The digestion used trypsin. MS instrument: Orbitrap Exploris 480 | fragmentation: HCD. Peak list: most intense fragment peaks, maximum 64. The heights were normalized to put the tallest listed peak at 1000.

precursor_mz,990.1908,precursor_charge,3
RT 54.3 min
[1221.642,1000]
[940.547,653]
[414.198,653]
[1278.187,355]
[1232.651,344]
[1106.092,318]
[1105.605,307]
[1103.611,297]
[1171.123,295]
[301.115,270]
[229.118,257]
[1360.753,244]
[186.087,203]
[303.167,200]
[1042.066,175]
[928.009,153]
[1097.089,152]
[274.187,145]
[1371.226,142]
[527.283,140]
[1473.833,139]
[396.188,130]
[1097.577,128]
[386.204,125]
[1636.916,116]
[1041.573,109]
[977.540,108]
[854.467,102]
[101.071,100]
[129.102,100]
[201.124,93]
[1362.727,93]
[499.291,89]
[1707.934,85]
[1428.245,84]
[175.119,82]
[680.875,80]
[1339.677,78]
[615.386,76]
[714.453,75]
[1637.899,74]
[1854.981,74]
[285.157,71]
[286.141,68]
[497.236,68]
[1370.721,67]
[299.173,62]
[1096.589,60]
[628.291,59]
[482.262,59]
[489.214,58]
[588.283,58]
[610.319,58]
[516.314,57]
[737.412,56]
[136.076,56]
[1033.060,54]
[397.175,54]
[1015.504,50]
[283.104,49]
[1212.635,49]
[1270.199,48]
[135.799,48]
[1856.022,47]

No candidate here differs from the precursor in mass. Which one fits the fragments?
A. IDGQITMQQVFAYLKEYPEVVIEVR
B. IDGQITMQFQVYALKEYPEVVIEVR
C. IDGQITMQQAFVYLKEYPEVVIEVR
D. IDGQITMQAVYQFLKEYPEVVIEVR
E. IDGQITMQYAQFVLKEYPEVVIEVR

The answer is IDGQITMQQVFAYLKEYPEVVIEVR, option A.

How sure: very strong, 99%
Fragment ions: 1221.642 (y20^2+), 940.547 (y8), 414.198 (b4), 1278.187 (y21^2+), 1232.651 (y10), 1105.605 (y18^2+), 1103.611 (y9), 1171.123 (y19^2+), 301.115 (int. DGQ), 229.118 (b2), 1360.753 (y11), 186.087 (int. GQ), 1042.066 (y17^2+ isotope), 928.009 (y15^2+), 1097.089 (y18-NH3^2+), 274.187 (y2), 1371.226 (y23^2+ isotope), 527.283 (b5), 1473.833 (y12), 396.188 (b4-H2O), 386.204 (y3-NH3), 1636.916 (y13), 1041.573 (y17^2+), 977.540 (y16^2+), 854.467 (y14^2+), 101.071 (immonium Q), 201.124 (a2), 499.291 (y4-NH3), 1707.934 (y14), 1428.245 (y24^2+), 175.119 (y1), 680.875 (y11^2+), 1339.677 (b23-NH3^2+), 615.386 (y5), 714.453 (y6), 1854.981 (y15), 286.141 (b3), 1370.721 (y23^2+), 299.173 (int. GQI), 1096.589 (y18-H2O^2+), 489.214 (int. TMQQ), 610.319 (b6-H2O), 516.314 (y4), 737.412 (y12^2+), 136.076 (immonium Y), 1033.060 (y17-NH3^2+), 397.175 (b4-NH3), 1015.504 (b9), 1212.635 (y20-H2O^2+)